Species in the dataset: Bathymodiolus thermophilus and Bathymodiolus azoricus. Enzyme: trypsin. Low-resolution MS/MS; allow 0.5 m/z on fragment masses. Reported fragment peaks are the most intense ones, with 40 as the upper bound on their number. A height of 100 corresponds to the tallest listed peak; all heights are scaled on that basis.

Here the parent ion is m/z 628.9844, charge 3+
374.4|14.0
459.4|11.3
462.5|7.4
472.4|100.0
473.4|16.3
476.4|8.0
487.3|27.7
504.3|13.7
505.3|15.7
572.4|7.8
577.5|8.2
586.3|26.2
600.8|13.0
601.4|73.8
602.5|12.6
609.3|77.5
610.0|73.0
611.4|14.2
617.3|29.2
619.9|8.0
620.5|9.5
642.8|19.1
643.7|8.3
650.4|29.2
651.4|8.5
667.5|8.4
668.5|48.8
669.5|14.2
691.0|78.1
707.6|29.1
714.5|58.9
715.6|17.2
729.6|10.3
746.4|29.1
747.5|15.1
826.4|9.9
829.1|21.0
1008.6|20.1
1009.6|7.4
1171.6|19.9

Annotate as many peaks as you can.
472.4 (y(4)); 601.4 (y(5)); 714.5 (y(6)); 609.3 (y(10)^2); 691.0 (y(11)^2); 829.1 (y(13)^2); 505.3 (b(4)); 668.5 (b(5)); 1008.6 (b(8)); 1171.6 (b(9)); 586.3 (b(9)^2); 642.8 (b(10)^2); 707.6 (b(11)^2); 650.4 (b(5)-H2O); 577.5 (b(9)-H2O^2); 487.3 (b(4)-H2O or y(8)-H2O^2); 473.4 (y(4) iso1); 602.5 (y(5) iso1); 651.4 (b(5)-H2O iso1); 669.5 (b(5) iso1); 715.6 (y(6) iso1); 1009.6 (b(8) iso1)

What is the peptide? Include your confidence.
1) EVYLYPENYLEPSLR: firm

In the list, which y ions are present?
y4, y5, y6, y10, y11 and y13.